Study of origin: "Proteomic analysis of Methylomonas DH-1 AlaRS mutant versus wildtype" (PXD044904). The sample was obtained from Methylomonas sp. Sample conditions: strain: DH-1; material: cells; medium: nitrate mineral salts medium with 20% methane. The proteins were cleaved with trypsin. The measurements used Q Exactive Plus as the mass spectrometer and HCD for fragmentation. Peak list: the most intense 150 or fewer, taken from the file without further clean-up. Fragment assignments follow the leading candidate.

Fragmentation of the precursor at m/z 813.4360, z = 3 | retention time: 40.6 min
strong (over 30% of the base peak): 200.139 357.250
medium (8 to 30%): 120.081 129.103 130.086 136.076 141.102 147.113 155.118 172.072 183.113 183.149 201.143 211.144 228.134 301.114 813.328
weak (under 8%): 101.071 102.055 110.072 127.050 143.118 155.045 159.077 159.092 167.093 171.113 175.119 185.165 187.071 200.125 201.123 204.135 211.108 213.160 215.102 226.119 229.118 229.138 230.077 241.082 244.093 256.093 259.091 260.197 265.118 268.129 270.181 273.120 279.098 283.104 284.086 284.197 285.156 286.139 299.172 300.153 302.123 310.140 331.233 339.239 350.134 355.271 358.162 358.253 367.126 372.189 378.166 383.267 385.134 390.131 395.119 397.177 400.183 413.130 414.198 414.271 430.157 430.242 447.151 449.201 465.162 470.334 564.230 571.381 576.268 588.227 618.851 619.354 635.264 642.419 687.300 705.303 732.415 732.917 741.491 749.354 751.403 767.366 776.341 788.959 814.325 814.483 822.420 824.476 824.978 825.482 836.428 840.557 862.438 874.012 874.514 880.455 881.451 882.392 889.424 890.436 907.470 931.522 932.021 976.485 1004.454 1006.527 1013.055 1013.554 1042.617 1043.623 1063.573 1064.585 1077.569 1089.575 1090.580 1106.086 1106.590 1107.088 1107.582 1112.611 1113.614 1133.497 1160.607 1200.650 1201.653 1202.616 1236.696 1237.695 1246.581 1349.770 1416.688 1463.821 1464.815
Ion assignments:
ion	m/z
imm. E	102.055
imm. H	110.072
y1-H2O	129.103
y1-NH3	130.086
imm. Y	136.076
internal IG-CO	143.118
y1	147.113
internal GE-CO	159.077
internal IG	171.113
internal LP-CO	183.149
internal GE	187.071
a2	200.139
a2 iso1	201.143
b2-NH3	211.108
internal LP	211.144
internal DV	215.102
b2	228.134
b2 iso1	229.138
y2	260.197
b3-NH3	268.129
internal VVA	270.181
internal YD	279.098
internal VAI	284.197
b3	285.156
internal DVA	286.139
internal AIN	299.172
y3-H2O	339.239
internal GEY	350.134
y3	357.250
y3 iso1	358.253
internal YDV	378.166
b4	414.198
internal YDVA	449.201
internal GEYD	465.162
y4	470.334
y5	571.381
y11²⁺	618.851
y11²⁺ iso1	619.354
y6	642.419
y13²⁺	732.415
y13²⁺ iso1	732.917
y7	741.491
y14²⁺	788.959
y15²⁺	824.476
y15²⁺ iso1	824.978
y15²⁺ iso2	825.482
y8	840.557
y16²⁺	874.012
y16²⁺ iso1	874.514
y17²⁺	931.522
y17²⁺ iso1	932.021
y18²⁺	1013.055
y18²⁺ iso1	1013.554
y10	1042.617
y10 iso1	1043.623
y19²⁺	1077.569
y20²⁺	1106.086
y20²⁺ iso1	1106.590
y20²⁺ iso2	1107.088
y20²⁺ iso3	1107.582
b11	1202.616
y11	1236.696
y11 iso1	1237.695
y12	1349.770
y13	1463.821
y13 iso1	1464.815
Sequence: NIGEYDVAINLH(+57.02)SDVVATLPIK 0.90
Monoisotopic mass: 2437.2853 Da
Mass error: +0.4 ppm
Share of listed intensity explained: 60%
Backbone bonds with an ion: 19 of 21
Protein: Large ribosomal subunit protein bL9 (rplI, A0A291IL68)
Stretches of unproven order: N1-I2, S13-D14